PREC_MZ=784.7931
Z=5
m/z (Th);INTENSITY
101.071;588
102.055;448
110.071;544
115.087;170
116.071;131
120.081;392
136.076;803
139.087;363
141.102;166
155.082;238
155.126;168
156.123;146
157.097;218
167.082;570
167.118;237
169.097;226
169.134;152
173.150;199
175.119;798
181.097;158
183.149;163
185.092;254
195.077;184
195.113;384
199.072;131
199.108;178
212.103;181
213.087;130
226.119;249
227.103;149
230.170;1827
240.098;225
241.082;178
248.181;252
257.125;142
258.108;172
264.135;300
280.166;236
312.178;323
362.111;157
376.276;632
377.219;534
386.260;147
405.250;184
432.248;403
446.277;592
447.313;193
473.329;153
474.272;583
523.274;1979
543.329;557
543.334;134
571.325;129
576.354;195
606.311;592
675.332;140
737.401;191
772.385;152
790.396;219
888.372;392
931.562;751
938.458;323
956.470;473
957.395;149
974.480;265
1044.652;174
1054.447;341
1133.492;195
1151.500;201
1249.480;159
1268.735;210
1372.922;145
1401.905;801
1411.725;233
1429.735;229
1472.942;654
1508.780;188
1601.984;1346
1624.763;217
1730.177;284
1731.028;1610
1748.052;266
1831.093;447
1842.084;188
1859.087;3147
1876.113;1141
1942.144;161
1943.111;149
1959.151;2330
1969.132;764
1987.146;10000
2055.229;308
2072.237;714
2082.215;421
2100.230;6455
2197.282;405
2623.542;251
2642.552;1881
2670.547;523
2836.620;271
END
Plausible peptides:
- (+229.16)-TK(+229.16)QDLK(+229.16)AEEQQLPPPLS(+79.97)PPS(+79.97)PST(+79.97)PNHR, 0.95
Intensity explained: 70%
Source protein: Myosin phosphatase Rho-interacting protein (MPRIP, Q6WCQ1)
Location: 273-299
Organism: Homo sapiens
Residues the ladder does not order: T1-D4, P14-S17, P18-S20, P21-T23, P24-N25
Peak identities:
y1+	175.119
y2+	312.178
y4+	523.274
y7+	888.372
y10+	1249.480
b4+	931.562
b5+	1044.652
b6+	1401.905
b7+	1472.942
b8+	1601.984
b9+	1731.028
b10+	1859.087
b11+	1987.146
b12+	2100.230
b13+	2197.282
y5-H3PO4+	606.311
y7-H3PO4+	790.396
y8-H3PO4+	957.395
y9-H3PO4+	1054.447
y10-H3PO4+	1151.500
b11-H2O+	1969.132
b12-H2O+	2082.215
b18-H3PO4+	2670.547
a10+	1831.093
a11+	1959.151
a12+	2072.237
internal-PS-CO	157.097
internal-PS-H2O	167.082
internal-PP-CO	167.118
internal-PS	185.092
internal-PP	195.113
internal-PN	212.103
internal-EQ-H2O	240.098
internal-QQ	257.125
internal-EQ	258.108
internal-S(+79.97)PP	362.111
internal-LPPP	405.250
imm Q	101.071
imm E	102.055
imm H	110.071
tag ion	230.170

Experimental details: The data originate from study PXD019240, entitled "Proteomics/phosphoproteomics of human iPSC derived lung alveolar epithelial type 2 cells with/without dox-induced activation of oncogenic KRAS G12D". Sample from Homo sapiens. Conditions of this sample: strain: iPSC line with NKX2-1 GFP and SFTPC tdTomato reporters; material: iPSC-derived alveolar epithelial type 2 cells; genotype: doxycycline-inducible KRAS G12D in AAVS1; extract: phosphopeptide enrichment; tmt mix: doxycycline vs vehicle. The proteins underwent trypsin digestion. The mass spectrometer used for acquisition was Q Exactive HF-X. These are deconvoluted peaks, so an ion of higher charge, the precursor included, can appear at its 1+ m/z.